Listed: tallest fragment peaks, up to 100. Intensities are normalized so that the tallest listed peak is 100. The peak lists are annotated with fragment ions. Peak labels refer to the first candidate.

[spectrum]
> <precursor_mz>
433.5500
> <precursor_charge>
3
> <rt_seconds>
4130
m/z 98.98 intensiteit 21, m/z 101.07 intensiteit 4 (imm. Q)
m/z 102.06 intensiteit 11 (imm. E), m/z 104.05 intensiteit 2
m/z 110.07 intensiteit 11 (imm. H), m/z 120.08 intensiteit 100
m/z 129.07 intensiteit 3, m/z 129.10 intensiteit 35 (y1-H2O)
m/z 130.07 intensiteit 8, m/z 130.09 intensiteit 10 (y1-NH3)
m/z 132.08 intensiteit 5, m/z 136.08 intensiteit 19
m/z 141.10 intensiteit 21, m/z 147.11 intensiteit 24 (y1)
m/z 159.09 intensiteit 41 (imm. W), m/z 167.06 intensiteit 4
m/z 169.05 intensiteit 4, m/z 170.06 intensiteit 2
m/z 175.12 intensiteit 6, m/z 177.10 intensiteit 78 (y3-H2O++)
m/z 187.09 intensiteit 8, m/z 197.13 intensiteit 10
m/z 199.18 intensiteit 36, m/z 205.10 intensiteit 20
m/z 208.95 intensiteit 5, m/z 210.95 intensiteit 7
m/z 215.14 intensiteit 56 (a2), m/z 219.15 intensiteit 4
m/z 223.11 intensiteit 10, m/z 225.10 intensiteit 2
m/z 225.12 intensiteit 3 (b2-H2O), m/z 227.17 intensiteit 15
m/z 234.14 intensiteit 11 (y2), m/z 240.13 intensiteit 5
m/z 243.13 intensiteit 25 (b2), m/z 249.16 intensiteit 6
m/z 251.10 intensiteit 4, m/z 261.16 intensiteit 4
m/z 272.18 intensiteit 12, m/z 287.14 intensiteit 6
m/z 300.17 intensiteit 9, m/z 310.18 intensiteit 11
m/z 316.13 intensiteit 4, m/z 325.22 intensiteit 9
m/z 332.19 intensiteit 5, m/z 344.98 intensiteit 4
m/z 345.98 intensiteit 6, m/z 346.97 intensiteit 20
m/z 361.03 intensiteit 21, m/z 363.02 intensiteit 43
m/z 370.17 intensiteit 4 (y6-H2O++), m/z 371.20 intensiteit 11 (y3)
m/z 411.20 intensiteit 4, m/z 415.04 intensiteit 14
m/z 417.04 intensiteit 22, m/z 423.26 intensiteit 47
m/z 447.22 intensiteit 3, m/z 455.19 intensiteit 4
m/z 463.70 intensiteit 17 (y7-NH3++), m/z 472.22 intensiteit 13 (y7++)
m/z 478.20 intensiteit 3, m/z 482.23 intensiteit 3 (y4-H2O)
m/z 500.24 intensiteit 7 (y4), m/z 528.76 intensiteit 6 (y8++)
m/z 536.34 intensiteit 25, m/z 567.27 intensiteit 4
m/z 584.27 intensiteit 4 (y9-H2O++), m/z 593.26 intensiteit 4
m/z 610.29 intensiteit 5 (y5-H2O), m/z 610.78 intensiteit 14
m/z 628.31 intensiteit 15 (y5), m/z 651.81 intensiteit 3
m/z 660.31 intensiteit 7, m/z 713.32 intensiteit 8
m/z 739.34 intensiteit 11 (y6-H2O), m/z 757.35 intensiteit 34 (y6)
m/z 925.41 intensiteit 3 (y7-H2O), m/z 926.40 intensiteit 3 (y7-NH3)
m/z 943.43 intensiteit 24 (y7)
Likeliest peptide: IELWEQEHSK
Conf.: 0.99
Close rivals: nothing close
PTMs: none | Theoretical neutral mass: 1297.6303 Da | Cleavages seen: 8 of 9 | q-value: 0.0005 | Species: Homo sapiens

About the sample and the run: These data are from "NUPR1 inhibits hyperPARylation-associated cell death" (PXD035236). Derived from Homo sapiens. Recorded for this sample: strain: MiaPaCa-2; material: cell lysate immunoprecipitate; genotype: Flag-NUPR1 overexpression; treatment: glucose starvation; time: 24 h; extract: anti-Flag immunoprecipitation. Proteolysis was carried out with trypsin. Spectra were recorded on Q Exactive Plus using HCD fragmentation.